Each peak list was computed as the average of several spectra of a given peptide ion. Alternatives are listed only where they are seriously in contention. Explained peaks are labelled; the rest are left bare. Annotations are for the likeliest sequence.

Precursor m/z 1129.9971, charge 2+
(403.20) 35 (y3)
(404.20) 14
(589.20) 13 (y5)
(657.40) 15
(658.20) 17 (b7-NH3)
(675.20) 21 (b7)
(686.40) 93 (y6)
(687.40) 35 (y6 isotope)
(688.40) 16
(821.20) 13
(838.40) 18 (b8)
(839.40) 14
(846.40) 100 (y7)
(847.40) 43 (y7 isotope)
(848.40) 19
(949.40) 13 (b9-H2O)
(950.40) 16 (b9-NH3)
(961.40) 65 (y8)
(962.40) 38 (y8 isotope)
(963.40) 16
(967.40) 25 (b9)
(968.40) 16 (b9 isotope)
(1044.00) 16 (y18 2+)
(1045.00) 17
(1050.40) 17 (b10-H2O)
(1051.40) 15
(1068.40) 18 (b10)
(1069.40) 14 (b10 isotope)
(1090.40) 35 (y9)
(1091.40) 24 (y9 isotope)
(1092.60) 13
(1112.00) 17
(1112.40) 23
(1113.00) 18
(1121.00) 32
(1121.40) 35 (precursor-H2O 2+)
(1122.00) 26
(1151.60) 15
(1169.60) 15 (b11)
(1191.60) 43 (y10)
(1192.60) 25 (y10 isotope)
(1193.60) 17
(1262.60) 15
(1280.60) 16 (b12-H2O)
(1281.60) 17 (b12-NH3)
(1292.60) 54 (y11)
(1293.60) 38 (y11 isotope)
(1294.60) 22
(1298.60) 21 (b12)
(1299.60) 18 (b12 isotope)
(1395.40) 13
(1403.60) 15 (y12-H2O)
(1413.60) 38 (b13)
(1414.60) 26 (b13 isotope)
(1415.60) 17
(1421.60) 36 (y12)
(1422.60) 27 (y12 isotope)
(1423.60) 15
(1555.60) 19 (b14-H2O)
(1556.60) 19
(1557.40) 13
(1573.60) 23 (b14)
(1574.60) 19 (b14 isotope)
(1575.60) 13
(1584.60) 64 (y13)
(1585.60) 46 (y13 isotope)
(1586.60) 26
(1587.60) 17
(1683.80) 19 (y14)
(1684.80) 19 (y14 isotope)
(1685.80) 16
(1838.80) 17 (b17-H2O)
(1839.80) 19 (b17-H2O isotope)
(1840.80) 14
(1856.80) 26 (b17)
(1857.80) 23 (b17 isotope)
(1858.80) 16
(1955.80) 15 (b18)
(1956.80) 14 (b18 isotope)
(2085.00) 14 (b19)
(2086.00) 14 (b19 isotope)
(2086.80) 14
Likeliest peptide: GDFAGQVYETTEDC(cam)PSVVER [0.99]
Chemical formula: C95H143N25O37S | Calculated mass: 2257.9797 Da | Backbone bonds with an ion: 14 of 19

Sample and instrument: The sample under study is from Danio rerio. The spectra were recorded with CID fragmentation. Fragment tolerance: 0.5 m/z.